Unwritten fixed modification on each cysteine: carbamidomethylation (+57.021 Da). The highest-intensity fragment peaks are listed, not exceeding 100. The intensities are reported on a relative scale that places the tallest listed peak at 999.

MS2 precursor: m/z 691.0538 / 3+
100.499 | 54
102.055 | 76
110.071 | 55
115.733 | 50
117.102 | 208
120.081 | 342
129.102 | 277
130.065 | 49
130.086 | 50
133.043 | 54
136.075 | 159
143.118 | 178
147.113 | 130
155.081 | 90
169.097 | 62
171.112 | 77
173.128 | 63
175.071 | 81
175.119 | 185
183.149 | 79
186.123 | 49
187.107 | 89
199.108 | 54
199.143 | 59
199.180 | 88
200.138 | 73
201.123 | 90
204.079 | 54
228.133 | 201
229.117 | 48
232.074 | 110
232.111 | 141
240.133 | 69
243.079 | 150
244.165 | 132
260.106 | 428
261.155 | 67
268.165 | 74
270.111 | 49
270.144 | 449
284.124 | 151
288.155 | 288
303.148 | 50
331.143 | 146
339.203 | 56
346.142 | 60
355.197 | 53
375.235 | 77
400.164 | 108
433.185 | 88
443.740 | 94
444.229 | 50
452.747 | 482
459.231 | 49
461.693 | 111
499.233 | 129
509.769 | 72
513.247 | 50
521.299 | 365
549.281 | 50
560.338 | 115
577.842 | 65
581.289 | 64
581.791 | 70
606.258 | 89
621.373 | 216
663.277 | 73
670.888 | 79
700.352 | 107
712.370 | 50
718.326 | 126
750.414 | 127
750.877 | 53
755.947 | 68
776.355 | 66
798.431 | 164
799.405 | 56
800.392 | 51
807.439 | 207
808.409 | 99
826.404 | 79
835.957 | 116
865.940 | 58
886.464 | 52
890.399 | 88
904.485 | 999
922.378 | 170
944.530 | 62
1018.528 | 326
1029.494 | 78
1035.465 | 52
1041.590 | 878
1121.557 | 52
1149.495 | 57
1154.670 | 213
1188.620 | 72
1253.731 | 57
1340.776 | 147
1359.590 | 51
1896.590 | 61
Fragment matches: {"y1 +K": 147.113, "y2 +P": 244.165, "y5 +TSK": 560.338, "y9": 944.530, "y10 +P": 1041.590, "y10^2": 521.299, "y11 +L": 1154.670, "y11^2": 577.842, "y12 +V": 1253.731, "y13 +S": 1340.776, "y13^2": 670.888, "y15^2 +AV": 755.947, "y16^2 +C": 835.957, "b2 +SS": 175.071, "b3 +L": 288.155, "y1-H2O": 129.102, "y1-NH3": 130.086, "b3-H2O": 270.144, "b8-H2O": 800.392, "int. LPG": 268.165, "int. CAV": 331.143, "int. ICAV": 444.229, "C(cam) immonium": 133.043}
Top hit: SSLICAVSVLPGDLVTSKPK
ID confidence: 99%
Other candidates: none in contention
PTMs: only the fixed ones
Backbone bonds with an ion: 12 of 19
Protein match: THUMP domain-containing protein (AXG93_2338s1190, A0A176VHI3)
Position in protein: 340-359
Taxon: Marchantia polymorpha
Stretches of unproven order: A6-V7, G12-V15, T16-K18

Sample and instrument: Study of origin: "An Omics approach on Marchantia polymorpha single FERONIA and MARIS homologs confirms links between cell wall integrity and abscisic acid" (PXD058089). The specimen is from Marchantia polymorpha. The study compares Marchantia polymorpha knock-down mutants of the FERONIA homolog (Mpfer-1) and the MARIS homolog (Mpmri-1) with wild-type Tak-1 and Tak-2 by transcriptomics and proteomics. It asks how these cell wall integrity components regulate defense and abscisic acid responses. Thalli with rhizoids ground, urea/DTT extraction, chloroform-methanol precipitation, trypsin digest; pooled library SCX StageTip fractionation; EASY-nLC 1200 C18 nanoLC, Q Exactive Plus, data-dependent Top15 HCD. Sample details: run type: fraction series; material: thallus with rhizoids; pooled conditions: Tak-1, Tak-2, Mpfer-1, Mpmri-1; extract: strong cation exchange fractionation; fraction: SCX fraction 8. The digesting enzyme was trypsin. Setup: Q Exactive Plus, HCD.